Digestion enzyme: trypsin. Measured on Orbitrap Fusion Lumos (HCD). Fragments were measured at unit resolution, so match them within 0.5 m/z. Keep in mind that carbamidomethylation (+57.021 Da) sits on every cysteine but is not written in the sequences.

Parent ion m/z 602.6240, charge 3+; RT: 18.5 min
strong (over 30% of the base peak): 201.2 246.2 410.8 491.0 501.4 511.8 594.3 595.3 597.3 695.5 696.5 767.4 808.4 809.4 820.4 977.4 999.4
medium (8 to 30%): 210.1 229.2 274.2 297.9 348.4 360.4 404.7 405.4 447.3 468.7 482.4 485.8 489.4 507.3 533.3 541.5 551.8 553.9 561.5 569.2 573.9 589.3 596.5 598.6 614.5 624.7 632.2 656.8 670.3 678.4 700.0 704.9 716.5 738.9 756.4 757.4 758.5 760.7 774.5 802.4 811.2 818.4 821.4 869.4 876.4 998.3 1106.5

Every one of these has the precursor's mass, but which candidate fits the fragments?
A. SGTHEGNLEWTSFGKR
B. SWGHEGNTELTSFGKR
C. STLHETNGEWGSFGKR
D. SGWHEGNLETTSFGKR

Answer B: SWGHEGNTELTSFGKR.

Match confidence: very high
Assignments: 695.5 is y6+, 594.3 is y5+, 597.3 is b5+, 511.8 is y14+++, 808.4 is y7+, 595.3 is y5+ M+1, 696.5 is y6+ M+1, 246.2 is a2+, 998.3 is b9+, 507.3 is y4+, 670.3 is y12++, 348.4 is y6++, 297.9 is y5++, 360.4 is y3+, 869.4 is b8+, 274.2 is b2+, 404.7 is y7++, 573.9 is y15+++, 569.2 is a5+, 678.4 is y6-NH3+